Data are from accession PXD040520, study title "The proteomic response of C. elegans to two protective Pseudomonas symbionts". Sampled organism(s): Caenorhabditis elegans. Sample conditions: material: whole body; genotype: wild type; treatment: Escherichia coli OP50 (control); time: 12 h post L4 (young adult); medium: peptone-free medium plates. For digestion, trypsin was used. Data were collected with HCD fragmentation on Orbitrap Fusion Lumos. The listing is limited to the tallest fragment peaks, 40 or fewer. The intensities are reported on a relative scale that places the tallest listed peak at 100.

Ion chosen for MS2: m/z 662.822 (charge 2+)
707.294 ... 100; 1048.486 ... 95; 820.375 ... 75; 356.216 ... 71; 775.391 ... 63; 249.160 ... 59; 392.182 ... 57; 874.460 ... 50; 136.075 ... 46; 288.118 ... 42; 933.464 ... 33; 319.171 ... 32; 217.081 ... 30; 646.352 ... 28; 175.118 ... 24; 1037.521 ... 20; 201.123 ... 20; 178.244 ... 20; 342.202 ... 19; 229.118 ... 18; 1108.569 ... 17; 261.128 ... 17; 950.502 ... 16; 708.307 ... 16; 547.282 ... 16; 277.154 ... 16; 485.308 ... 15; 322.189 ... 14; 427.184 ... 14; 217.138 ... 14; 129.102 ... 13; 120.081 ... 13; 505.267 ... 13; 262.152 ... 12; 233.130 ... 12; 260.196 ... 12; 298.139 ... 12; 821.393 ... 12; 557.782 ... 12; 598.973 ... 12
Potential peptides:
- TDAYVEVLDGSR [0.99]
Chemical formula: C56H89N15O22; Theoretical neutral mass: 1323.6307 Da; Intensity explained: 39%; Bond coverage: 9 of 11; Species: Caenorhabditis elegans; Observed mass: 1323.629 Da; Order taken from the database: T1-D2, L8-D9
Matched peaks: 136.075 immonium Y | 175.118 y1 | 217.081 b2 | 262.152 y2 | 288.118 b3 | 319.171 y3 | 342.202 internal-EVL | 392.182 internal-YVE | 547.282 y5 | 646.352 y6 | 775.391 y7 | 874.460 y8 | 1037.521 y9 | 1108.569 y10